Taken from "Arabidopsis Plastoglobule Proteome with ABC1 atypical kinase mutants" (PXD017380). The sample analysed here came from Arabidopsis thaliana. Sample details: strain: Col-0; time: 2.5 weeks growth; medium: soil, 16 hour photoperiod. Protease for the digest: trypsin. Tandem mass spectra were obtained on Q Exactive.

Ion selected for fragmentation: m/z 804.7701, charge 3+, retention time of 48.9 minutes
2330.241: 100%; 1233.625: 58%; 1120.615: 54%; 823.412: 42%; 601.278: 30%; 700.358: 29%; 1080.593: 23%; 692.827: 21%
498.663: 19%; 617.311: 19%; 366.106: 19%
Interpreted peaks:
b5	601.278
y11++	617.311
b6	700.358
y7	823.412
b10	1080.593
y11	1233.625
Match: (+27.99)-WAMLAVPGILVPEALGYGNWVK (outside chance)
Measured neutral mass: 2411.288 Da